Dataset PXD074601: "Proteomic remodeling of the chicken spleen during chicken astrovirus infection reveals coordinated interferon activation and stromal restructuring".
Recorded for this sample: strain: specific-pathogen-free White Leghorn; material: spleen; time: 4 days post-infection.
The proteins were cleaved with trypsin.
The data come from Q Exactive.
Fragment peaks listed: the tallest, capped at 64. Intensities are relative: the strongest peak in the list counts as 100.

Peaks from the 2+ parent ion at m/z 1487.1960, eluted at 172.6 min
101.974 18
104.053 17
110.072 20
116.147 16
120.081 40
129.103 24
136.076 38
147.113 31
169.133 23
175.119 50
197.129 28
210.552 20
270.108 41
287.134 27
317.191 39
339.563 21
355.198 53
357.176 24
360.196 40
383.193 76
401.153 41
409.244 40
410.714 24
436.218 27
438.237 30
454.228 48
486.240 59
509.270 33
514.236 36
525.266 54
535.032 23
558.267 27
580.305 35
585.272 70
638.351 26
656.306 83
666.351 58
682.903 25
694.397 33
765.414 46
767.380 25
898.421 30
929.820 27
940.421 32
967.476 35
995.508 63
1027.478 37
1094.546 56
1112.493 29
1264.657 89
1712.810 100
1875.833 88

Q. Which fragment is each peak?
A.
104.053 → imm(M)
129.103 → y(1)-H2O
136.076 → imm(Y)
147.113 → y(1)
270.108 → int(PDG)
357.176 → int(VEQ)
383.193 → int(PDGL)
401.153 → b(4)
409.244 → y(3)
454.228 → int(PDGLA)
486.240 → a(5)
514.236 → b(5)
525.266 → int(PDGLAA)
585.272 → b(6)
656.306 → b(7)
666.351 → y(5)
765.414 → y(6)
898.421 → b(9)
995.508 → y(8)
1027.478 → b(10)
1264.657 → y(11)
1712.810 → y(15)

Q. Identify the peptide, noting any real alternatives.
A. MPDGLAALEEAYC[Methylthio]AVEGIVTEVEQYVK (confidence 0.99)

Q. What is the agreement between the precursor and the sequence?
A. The computed m/z is 1487.2001; the error is therefore -2.8 ppm.

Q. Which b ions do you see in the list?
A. b4, b5, b6, b7, b9 and b10.